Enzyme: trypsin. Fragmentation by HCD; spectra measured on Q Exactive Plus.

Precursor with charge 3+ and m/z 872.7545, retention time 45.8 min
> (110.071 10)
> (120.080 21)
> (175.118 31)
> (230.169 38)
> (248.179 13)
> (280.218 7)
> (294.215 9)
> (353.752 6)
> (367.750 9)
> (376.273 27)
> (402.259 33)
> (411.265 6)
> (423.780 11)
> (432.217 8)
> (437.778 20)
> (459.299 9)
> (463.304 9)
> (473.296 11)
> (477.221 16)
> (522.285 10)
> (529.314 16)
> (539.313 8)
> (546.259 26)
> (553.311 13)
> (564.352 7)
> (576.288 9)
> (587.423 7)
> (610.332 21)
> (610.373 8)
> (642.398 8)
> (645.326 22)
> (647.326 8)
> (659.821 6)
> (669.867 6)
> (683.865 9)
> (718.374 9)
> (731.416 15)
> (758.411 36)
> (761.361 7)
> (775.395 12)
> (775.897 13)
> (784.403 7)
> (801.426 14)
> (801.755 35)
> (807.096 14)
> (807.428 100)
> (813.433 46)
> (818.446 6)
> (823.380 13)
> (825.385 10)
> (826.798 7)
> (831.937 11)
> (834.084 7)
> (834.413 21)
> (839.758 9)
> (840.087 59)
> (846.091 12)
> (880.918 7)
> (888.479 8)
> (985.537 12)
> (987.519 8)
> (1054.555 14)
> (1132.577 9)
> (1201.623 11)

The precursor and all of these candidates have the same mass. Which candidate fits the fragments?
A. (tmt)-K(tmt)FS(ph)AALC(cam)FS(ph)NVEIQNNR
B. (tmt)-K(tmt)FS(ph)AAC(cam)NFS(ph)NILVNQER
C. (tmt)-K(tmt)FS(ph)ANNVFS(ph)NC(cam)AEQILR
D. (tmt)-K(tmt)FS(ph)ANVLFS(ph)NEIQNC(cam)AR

(tmt)-K(tmt)FS(ph)AAC(cam)NFS(ph)NILVNQER, labeled B.

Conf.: 99%
Ions assigned: 840.087 (prec-H3PO4 3+), 230.169 (whole tag), 758.411 (y6), 402.259 (b3-H3PO4 2+), 175.118 (y1), 546.259 (y4), 645.326 (y5), 610.332 (b7-H3PO4 2+), 120.080 (immonium F), 437.778 (b4-H3PO4 2+), 1054.555 (y9-H3PO4), 553.311 (b6-H3PO4 2+), 985.537 (y8), 1201.623 (y10-H3PO4), 473.296 (b5-H3PO4 2+), 522.285 (b5 2+), 294.215 (b1 2+), 683.865 (b8-H3PO4 2+), 367.750 (b2 2+), 432.217 (y3), 587.423 (b1)